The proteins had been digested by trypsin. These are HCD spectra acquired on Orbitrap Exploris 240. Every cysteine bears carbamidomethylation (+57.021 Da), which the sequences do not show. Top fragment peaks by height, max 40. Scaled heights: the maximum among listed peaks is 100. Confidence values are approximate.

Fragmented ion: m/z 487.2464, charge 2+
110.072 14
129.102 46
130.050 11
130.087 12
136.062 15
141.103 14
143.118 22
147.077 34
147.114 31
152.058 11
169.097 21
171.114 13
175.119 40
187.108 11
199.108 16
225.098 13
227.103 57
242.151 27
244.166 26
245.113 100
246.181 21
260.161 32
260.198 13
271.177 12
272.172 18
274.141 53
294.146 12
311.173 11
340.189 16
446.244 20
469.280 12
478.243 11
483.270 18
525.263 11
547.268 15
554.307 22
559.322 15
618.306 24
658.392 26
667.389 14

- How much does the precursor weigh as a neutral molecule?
  A neutral mass of 972.478 Da follows from (m/z − 1.00728) × 2.

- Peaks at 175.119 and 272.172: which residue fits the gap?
  The difference is 97.053, which corresponds to proline (P), residue mass 97.053.

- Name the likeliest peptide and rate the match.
  QNLAQM[Oxidation]PR (98%)

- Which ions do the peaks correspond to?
  - y1, 175.119
- b2-H2O, 225.098
- y2, 272.172
- y4^2, 274.141
- p-H2O^2, 478.243
- y4-CH4SO, 483.270
- y4, 547.268
- y5-CH4SO, 554.307
- y5, 618.306
- y6-CH4SO, 667.389

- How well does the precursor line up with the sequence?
  Theory gives m/z 487.2478; the error is then -2.9 ppm.

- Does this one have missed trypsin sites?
  No, none.

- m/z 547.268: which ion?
  The peak at m/z 547.268 is the ion y4, which here means the last 4 residues (QMPR), charge 1+.

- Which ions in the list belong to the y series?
  y1, y2, y4 and y5.